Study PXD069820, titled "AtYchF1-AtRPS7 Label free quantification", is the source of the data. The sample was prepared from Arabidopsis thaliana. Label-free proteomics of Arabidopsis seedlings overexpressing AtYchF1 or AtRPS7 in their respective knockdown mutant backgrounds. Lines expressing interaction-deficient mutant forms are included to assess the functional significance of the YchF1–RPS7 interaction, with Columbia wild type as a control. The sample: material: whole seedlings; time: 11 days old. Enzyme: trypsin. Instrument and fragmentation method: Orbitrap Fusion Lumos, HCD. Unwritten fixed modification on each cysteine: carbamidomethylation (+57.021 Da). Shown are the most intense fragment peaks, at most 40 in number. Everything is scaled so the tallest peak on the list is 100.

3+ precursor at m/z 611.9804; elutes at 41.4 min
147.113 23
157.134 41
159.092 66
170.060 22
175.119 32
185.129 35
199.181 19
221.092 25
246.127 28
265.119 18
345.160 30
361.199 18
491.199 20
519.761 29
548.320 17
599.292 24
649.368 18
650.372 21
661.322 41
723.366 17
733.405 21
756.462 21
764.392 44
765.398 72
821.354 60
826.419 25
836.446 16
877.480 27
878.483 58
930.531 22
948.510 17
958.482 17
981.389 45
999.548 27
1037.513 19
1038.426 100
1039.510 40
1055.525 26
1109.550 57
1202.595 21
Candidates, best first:
* YGLAAGVFTQNLDTAHR	0.90
Modified residues: none | Chemical formula: C81H124N24O25 | Theoretical neutral mass: 1832.9169 Da | Share of listed intensity explained: 13% | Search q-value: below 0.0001 | Neutral mass: 1832.919 Da
What each peak is: 175.12 = y1+; 221.09 = b2+; 599.29 = y5+; 826.42 = y7+; 1037.51 = y9-H2O+; 1055.53 = y9+; 1202.60 = y10+
Probable co-eluting peptide: IACLDFNLQK [z=2] - 147.11 = y1+; 185.13 = b2+; 345.16 = b3+; 649.37 = y5+; 764.39 = y6+; 877.48 = y7+